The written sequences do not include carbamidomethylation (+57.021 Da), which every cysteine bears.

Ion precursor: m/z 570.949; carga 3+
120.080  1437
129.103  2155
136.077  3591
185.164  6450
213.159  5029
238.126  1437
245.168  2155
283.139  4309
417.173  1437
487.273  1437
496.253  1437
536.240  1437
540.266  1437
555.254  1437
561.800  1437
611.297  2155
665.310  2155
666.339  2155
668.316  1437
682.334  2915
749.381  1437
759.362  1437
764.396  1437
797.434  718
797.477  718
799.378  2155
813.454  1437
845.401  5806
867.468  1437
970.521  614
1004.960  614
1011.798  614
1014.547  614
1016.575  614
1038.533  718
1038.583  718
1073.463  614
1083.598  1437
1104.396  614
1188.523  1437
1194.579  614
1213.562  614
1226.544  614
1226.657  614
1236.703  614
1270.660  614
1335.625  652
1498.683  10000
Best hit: IVYFDDIYAANHNR 99%
Modified residues: none; Molecular formula: C78H111N21O23; Bonds covered: 8 of 13; Measured neutral mass: 1709.825 Da
Peak labels: y12 at 1498.683, a2 at 185.164, y7 at 845.401, b2 at 213.159, imm(Y) at 136.077, y6 at 682.334, y5 at 611.297, y6-NH3 at 665.310, y13²⁺ at 799.378, imm(F) at 120.080, y4 at 540.266, y11²⁺ at 668.316, y10 at 1188.523, y11 at 1335.625

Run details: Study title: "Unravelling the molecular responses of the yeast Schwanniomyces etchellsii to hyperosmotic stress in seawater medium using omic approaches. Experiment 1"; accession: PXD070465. Cells lysed, protein cleaned on 1D SDS-PAGE gel, trypsin digestion; nanoLC C18, 45 min gradient, TripleTOF 6600plus in SWATH mode, spectral library from gel slices. Conditions of this sample: organism: Schwanniomyces etchellsii; strain: CECT 11406; material: yeast cells. Cleavage enzyme: trypsin. Acquired on TripleTOF 6600+.